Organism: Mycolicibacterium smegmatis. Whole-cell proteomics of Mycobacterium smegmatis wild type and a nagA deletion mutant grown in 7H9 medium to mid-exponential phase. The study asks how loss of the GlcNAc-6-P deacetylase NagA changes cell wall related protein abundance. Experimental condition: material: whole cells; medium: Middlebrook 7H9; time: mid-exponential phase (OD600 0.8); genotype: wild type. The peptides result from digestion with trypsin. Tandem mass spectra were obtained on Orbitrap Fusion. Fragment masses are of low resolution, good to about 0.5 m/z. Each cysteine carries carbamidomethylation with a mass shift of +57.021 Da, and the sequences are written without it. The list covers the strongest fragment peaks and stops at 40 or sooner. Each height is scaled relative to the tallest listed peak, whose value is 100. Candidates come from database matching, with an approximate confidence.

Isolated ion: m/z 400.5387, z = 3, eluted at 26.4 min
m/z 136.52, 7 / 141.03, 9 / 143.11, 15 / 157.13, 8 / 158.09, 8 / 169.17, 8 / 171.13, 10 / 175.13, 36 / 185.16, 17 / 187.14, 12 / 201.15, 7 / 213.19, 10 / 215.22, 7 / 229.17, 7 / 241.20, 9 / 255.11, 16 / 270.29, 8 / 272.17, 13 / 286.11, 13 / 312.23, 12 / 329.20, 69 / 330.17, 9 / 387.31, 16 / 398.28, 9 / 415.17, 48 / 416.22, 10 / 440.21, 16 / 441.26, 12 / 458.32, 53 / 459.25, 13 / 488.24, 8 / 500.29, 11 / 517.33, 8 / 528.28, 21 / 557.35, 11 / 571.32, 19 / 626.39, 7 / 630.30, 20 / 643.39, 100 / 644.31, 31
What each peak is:
- 643.39: b(5)+
- 329.20: y(3)+
- 458.32: y(4)+
- 415.17: b(3)+
- 175.13: y(1)+
- 644.31: b(5)+ isotope
- 528.28: b(4)+
- 440.21: y(4)-H2O+
- 255.11: y(2)-NH3+
- 272.17: y(2)+
- 459.25: y(4)+ isotope
- 286.11: b(2)+
- 500.29: a(4)+
- 557.35: y(5)+
- 416.22: b(3)+ isotope
- 270.29: y(5)-H2O++
- 157.13: y(1)-H2O+
- 136.52: y(2)++
Peptide matches:
1. REELDVEGPR (99%)
Explained intensity: 67%
Protein match: Aminopeptidase N (MSMEI_4573, I7FI17)
Residues the ladder does not order: R1-E2